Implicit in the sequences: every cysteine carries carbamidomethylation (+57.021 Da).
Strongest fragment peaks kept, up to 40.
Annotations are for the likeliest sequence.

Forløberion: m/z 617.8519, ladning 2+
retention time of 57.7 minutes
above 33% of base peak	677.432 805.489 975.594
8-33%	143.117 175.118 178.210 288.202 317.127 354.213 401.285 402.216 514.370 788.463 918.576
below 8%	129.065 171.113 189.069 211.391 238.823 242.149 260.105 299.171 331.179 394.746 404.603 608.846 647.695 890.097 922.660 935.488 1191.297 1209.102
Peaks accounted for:
805.489	y6
677.432	y5
975.594	y8
514.370	y4
317.127	b4
918.576	y7
401.285	y3
288.202	y2
788.463	y6-17
175.118	y1
143.117	int. GI-28
608.846	prec-18^2
299.171	int. GIQ
260.105	b3
189.069	int. GM
242.149	int. IQ
171.113	int. GI
129.065	b2
Shortlist:
1) AGMGIQYLLLR, 99%
Modifications: none
Molecular formula: C56H95N15O14S
Theoretical neutral mass: 1233.6904 Da
Cleavages seen: 9 of 10
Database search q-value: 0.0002
Protein match: Glucose-methanol-choline oxidoreductase:FAD dependentoxidoreductase:GMC oxidoreductase (MSMEI_3295, I7FM11)
Protein positions: 341-351
Species: Mycolicibacterium smegmatis
Neutral mass: 1233.689 Da
Residues whose order the peaks leave open: A1-G2

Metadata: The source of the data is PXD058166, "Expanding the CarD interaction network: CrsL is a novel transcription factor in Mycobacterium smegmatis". Organism: Mycolicibacterium smegmatis. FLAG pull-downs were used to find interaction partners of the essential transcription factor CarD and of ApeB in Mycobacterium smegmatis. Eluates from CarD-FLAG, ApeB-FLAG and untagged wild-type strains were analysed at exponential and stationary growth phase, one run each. Conditions of this sample: material: cells; genotype: wild type (untagged); time: stationary phase (24 h); medium: Middlebrook 7H9 with 0.2% glycerol and 0.05% Tween 80; extract: anti-FLAG immunoprecipitation eluate. Enzyme used for proteolysis: trypsin. Run on Orbitrap Fusion Lumos, fragmented with HCD.